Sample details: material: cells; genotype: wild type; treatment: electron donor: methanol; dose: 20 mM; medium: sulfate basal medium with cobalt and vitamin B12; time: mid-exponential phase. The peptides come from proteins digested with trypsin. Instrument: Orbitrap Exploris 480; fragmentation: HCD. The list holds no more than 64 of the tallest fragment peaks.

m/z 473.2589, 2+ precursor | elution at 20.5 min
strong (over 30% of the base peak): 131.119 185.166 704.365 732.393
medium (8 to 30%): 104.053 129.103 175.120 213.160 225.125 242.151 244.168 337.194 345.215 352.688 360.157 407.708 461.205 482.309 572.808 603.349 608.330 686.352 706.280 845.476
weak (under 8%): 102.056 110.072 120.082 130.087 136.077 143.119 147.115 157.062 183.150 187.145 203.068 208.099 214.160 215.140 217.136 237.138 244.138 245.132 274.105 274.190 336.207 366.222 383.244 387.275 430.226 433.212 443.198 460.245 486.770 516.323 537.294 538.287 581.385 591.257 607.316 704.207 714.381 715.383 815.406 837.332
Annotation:
F immonium 120.082
y1-H2O 129.103
y1-NH3 130.087
y1 147.115
a2 214.160
b2-NH3 225.125
b2 242.151
y2 244.168
y3 345.215
y6++ 352.688
internal PFD 360.157
y7-H2O++ 407.708
y4 460.245
internal PFDT 461.205
y5 607.316
y6-H2O 686.352
y6 704.365
y7-NH3 815.406
Possible sequences:
  IQPFDTPK | 99%
Modifications: none | Molecular formula: C44H68N10O13 | Share of listed intensity explained: 40% | Cleavages seen: 6 of 7 | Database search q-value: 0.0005 | Protein: Chemotaxis protein CheR (C3Y92_04150, A0A4P6HIU2) | Neutral mass: 944.503 Da